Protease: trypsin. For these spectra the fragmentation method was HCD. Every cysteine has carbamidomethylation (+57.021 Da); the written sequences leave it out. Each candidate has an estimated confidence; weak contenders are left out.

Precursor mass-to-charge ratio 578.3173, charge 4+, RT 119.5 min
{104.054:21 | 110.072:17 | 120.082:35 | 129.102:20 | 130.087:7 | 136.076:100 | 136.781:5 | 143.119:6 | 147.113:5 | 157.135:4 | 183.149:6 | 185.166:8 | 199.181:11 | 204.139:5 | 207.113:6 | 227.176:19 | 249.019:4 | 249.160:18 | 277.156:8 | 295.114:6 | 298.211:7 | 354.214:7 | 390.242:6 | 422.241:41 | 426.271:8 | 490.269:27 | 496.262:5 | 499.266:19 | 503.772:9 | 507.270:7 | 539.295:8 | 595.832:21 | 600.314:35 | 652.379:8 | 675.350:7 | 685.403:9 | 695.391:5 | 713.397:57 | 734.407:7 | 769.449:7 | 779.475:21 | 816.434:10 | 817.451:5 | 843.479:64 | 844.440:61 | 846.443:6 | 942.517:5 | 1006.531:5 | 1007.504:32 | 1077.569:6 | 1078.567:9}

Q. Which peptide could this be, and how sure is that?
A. NRIDTLMYLLAYPQKPM(ox)VK, very high, 99%

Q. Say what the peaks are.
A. M immonium (104.054), y_1-H2O (129.102), y_1-NH3 (130.087), Y immonium (136.076), y_1 (147.113), int(LL-CO) (199.181), int(LL) (227.176), int(YL-CO) (249.160), int(YL) (277.156), int(MY) (295.114), int(PQK) (354.214), y_7-CH4SO^2+ (390.242), y_7^2+ (422.241), y_4-CH4SO (426.271), y_4 (490.269), b_4 (499.266), y_8^2+ (503.772), y_9^2+ (539.295), y_10^2+ (595.832), b_5 (600.314), y_11^2+ (652.379), a_6 (685.403), b_6-H2O (695.391), b_6 (713.397), y_7-CH4SO (779.475), y_7 (843.479), b_7 (844.440), y_8 (1006.531), b_8 (1007.504), y_9 (1077.569)

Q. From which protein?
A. DNA-directed RNA polymerase III subunit RPC2 (POLR3B, Q9NW08), residues 703 to 721.

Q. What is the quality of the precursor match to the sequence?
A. The error is +5.4 ppm relative to the theoretical m/z of 578.3142.

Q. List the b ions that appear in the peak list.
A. b4, b5, b6, b7 and b8.